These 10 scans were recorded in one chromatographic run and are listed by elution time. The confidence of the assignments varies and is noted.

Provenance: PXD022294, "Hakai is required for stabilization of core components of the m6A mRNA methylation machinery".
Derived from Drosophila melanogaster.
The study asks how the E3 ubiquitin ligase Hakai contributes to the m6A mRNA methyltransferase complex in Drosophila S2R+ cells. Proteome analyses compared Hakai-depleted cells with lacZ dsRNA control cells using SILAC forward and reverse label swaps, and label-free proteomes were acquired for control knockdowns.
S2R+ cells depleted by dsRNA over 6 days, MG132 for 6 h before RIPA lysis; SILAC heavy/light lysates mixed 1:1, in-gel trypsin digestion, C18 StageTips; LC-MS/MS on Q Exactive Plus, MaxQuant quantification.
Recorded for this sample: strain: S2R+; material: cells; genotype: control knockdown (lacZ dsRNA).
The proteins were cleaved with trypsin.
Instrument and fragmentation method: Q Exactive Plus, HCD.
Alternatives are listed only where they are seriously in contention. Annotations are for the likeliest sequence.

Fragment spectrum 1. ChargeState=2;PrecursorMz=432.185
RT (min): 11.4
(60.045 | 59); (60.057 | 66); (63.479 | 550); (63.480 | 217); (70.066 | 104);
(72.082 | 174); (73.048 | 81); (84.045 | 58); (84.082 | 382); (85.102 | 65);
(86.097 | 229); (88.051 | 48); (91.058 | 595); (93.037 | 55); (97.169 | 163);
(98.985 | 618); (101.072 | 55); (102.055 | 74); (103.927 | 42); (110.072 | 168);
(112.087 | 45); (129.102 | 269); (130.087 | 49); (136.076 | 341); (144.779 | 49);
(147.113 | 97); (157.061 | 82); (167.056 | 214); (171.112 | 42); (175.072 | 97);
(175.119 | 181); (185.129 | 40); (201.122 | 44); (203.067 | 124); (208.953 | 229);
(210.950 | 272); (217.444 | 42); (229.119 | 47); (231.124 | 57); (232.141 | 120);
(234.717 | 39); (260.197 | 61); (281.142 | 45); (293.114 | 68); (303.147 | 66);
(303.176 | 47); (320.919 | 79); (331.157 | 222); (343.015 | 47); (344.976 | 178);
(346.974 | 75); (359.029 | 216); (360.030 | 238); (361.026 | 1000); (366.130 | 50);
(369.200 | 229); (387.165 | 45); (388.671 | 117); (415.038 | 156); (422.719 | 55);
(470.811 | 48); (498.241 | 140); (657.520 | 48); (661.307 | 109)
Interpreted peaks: [(60.045, "a(1)"), (84.045, "E-H2O immonium"), (102.055, "E immonium"), (110.072, "H immonium"), (112.087, "R-NH3 immonium"), (136.076, "Y immonium"), (175.072, "a(2)"), (175.119, "y(1)"), (203.067, "b(2)"), (232.141, "y(2)"), (331.157, "y(5) 2+"), (366.130, "b(3)"), (369.200, "y(3)"), (388.671, "y(6) 2+"), (498.241, "y(4)"), (661.307, "y(5)")]
Proposed peptide: SDYEHGR (confidence 0.95)
Modifications: none
Observed mass: 862.355 Da
Order not fixed by the main ion series: none

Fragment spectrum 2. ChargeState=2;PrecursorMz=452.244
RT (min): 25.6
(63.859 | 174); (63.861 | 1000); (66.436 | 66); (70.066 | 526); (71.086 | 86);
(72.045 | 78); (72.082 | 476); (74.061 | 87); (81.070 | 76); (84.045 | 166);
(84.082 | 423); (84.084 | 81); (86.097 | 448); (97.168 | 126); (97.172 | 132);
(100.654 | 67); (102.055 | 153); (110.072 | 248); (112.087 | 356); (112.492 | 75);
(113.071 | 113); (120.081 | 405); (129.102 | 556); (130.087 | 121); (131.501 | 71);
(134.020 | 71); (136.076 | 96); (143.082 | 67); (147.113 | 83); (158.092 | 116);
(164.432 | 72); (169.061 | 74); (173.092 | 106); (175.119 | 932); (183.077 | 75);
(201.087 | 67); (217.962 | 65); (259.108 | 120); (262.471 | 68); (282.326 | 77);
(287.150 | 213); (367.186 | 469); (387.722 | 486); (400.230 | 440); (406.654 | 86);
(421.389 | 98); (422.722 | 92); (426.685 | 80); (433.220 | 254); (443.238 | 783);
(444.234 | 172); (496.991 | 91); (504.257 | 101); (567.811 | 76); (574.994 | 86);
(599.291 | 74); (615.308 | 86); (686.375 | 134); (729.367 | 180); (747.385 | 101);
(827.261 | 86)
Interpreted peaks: [(70.066, "P immonium"), (84.045, "E-H2O immonium"), (102.055, "a(1)"), (112.087, "R-NH3 immonium"), (120.081, "F immonium"), (158.092, "y(1)-NH3"), (173.092, "a(2)"), (175.119, "y(1)"), (183.077, "b(2)-H2O"), (201.087, "b(2)"), (387.722, "y(6) 2+"), (400.230, "y(3)"), (443.238, "prec-H2O 2+"), (504.257, "b(4)"), (686.375, "y(5)-NH3"), (729.367, "b(6)")]
Proposed peptide: EAFRPQR (confidence 0.40)
Observed mass: 902.473 Da

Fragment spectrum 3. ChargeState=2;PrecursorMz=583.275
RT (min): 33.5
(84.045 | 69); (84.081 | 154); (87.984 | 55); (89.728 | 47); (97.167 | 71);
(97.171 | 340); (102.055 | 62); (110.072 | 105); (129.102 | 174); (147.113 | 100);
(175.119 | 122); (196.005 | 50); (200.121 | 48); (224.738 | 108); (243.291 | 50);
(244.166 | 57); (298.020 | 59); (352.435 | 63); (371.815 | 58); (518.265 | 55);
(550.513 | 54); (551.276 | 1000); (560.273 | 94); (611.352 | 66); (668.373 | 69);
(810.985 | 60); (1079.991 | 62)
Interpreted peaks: no ion series assigned
Proposed peptide: not identified
Observed mass: 1164.535 Da

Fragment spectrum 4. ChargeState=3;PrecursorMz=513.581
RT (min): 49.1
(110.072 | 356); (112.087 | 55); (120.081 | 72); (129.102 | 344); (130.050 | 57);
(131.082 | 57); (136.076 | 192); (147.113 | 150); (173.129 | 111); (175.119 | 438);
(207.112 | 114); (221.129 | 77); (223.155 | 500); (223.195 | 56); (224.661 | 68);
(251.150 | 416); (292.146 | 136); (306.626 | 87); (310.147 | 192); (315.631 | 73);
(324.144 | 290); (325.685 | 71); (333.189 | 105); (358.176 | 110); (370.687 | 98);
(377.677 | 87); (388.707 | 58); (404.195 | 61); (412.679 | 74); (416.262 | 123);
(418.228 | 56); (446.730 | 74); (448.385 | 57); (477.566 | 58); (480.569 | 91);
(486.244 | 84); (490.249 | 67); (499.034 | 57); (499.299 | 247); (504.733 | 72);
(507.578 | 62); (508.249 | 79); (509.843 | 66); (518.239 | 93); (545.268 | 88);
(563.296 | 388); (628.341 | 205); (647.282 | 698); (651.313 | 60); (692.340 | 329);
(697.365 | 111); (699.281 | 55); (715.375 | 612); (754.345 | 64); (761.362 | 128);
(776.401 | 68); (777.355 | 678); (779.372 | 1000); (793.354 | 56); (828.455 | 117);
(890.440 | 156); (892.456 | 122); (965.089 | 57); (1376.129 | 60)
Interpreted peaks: [(112.087, "R-NH3 immonium"), (175.119, "y(1)"), (315.631, "b(5)-NH3 2+"), (324.144, "b(5) 2+"), (404.195, "b(3)"), (416.262, "y(3)"), (446.730, "y(7) 2+"), (499.299, "y(4)-CH4SO"), (507.578, "prec-H2O 3+"), (518.239, "b(4)"), (563.296, "y(4)"), (628.341, "y(5)-CH4SO"), (647.282, "b(5)"), (692.340, "y(5)"), (715.375, "y(6)-CH4SO"), (761.362, "y(6)-H2O"), (779.372, "y(6)"), (828.455, "y(7)-CH4SO"), (892.456, "y(7)")]
Proposed peptide: M[+15.9949]KQNELSEM[+15.9949]QIR (confidence 0.98)
Modifications: oxidation on M1 and oxidation on M9
Observed mass: 1537.721 Da
Order not fixed by the main ion series: M1-Q3, Q10-I11

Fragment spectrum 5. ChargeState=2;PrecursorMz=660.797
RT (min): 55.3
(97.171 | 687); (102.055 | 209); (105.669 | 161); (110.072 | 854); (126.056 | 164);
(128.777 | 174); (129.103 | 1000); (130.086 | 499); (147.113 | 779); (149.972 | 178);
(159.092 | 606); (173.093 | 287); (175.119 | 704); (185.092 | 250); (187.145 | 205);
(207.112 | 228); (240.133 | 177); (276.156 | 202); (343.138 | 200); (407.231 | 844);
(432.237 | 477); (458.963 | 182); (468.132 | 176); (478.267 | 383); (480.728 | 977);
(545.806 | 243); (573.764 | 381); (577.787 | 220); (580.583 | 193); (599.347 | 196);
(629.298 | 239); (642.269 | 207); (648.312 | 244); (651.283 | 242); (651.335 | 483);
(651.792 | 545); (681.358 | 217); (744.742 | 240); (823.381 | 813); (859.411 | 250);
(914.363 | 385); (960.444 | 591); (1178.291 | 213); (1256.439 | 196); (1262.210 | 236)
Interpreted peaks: [(102.055, "E immonium"), (110.072, "H immonium"), (129.103, "y(1)-H2O"), (130.086, "y(1)-NH3"), (147.113, "y(1)"), (159.092, "W immonium"), (343.138, "b(3)-H2O"), (407.231, "y(3)"), (478.267, "y(4)"), (480.728, "y(8) 2+"), (573.764, "y(9) 2+"), (651.792, "prec-H2O 2+"), (823.381, "y(7)"), (914.363, "b(8)"), (960.444, "y(8)")]
Proposed peptide: SSWHESEAPYK (confidence 0.98)
Modifications: none
Observed mass: 1319.579 Da
Order not fixed by the main ion series: E5-E7, P9-Y10

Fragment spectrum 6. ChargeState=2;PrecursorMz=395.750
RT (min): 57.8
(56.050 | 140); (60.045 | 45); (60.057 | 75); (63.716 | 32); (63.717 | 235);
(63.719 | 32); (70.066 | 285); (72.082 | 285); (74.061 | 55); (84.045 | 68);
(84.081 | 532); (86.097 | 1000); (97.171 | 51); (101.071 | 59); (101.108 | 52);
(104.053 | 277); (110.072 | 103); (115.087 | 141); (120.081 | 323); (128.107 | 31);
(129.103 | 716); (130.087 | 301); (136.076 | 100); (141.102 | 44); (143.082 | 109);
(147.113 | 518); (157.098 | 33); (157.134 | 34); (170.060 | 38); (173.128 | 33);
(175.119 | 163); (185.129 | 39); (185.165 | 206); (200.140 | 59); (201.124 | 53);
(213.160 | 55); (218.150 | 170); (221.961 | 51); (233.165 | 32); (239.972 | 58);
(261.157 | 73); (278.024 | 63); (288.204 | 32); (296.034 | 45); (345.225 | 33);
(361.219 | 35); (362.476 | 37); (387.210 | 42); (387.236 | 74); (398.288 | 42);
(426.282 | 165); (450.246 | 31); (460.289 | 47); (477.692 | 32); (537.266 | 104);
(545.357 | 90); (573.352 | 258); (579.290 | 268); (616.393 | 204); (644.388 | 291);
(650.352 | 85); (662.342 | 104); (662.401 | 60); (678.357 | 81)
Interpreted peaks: [(72.082, "V immonium"), (84.081, "K-NH3 immonium"), (86.097, "L/I immonium"), (101.108, "K immonium"), (120.081, "F immonium"), (129.103, "y(1)-H2O"), (130.087, "y(1)-NH3"), (147.113, "y(1)"), (200.140, "y(2)-H2O"), (201.124, "y(2)-NH3"), (218.150, "y(2)"), (261.157, "y(5) 2+"), (387.236, "prec-NH3 2+"), (398.288, "a(4)"), (426.282, "b(4)"), (545.357, "a(5)"), (573.352, "b(5)"), (616.393, "a(6)"), (644.388, "b(6)")]
Proposed peptide: RLGVFAK (confidence 0.45)
Observed mass: 789.485 Da

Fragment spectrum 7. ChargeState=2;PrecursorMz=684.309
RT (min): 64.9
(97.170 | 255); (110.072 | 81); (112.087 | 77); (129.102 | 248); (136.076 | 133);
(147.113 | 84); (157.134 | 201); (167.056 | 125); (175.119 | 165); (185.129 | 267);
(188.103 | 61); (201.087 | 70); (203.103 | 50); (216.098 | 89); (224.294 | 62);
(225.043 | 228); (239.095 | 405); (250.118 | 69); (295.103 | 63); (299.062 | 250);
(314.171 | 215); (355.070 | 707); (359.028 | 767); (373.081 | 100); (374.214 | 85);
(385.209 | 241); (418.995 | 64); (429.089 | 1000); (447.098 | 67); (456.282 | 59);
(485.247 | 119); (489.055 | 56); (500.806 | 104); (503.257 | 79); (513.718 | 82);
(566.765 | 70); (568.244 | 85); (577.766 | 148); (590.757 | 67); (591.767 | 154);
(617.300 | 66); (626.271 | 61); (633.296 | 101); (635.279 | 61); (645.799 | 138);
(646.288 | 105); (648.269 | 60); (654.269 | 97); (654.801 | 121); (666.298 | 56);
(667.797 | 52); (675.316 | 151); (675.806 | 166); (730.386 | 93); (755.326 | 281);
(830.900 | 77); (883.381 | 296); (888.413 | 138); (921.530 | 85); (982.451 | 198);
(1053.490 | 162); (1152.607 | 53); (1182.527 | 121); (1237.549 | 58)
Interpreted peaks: no ion series assigned
Proposed peptide: unassigned
Observed mass: 1366.603 Da

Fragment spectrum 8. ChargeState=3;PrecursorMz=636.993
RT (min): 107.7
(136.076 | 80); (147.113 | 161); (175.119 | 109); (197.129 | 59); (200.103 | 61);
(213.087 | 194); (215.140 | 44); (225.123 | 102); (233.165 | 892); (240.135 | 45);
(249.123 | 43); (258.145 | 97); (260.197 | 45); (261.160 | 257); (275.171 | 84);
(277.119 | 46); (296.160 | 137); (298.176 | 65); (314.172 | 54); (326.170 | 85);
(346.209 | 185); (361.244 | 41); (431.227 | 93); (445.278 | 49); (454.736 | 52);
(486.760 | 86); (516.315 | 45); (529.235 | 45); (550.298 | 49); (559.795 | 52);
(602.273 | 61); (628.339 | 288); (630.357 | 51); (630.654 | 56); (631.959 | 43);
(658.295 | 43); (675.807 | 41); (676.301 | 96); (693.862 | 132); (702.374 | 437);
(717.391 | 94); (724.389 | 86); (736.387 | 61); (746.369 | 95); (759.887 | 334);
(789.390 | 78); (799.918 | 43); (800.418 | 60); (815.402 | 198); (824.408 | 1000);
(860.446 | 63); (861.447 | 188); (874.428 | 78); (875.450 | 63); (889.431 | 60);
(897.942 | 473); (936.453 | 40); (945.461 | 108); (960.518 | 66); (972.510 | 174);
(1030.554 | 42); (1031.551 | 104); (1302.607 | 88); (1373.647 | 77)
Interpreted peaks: no ion series assigned
Proposed peptide: no peptide assigned
Observed mass: 1907.957 Da

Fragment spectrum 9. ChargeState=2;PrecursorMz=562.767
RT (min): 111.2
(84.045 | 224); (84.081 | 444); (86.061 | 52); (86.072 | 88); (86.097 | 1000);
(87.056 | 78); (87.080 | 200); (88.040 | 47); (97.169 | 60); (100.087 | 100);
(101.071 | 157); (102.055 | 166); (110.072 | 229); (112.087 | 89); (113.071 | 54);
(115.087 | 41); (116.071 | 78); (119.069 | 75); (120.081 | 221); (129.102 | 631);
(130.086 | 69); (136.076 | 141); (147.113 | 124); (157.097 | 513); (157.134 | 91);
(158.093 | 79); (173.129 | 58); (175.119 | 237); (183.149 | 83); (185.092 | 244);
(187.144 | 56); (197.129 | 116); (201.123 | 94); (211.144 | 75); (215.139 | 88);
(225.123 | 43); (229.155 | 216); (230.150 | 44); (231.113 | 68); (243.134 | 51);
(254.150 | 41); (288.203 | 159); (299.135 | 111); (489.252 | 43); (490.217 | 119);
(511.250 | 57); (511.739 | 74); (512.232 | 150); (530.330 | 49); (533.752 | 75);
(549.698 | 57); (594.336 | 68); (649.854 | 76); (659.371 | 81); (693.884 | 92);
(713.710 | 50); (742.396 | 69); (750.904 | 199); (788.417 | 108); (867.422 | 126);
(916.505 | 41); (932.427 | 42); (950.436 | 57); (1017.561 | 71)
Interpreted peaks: no ion series assigned
Proposed peptide: unidentified
Observed mass: 1123.519 Da

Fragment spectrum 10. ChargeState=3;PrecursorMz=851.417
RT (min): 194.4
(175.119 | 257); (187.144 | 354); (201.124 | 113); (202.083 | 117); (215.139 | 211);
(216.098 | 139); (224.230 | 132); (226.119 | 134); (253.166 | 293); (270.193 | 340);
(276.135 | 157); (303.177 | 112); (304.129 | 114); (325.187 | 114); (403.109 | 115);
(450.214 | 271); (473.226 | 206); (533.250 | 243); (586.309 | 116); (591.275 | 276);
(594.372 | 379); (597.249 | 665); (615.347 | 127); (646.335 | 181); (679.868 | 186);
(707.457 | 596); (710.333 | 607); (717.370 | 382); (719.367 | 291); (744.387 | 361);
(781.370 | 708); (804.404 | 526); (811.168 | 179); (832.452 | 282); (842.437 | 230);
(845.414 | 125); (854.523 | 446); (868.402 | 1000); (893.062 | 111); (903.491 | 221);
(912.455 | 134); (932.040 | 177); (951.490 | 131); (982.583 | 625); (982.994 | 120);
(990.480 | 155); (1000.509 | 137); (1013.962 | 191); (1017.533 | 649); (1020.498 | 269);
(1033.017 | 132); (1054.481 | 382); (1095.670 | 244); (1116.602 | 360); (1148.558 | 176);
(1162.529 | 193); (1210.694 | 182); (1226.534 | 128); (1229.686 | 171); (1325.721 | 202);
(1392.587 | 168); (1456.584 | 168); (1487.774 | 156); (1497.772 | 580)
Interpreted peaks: no ion series assigned
Proposed peptide: no peptide assigned
Observed mass: 2551.229 Da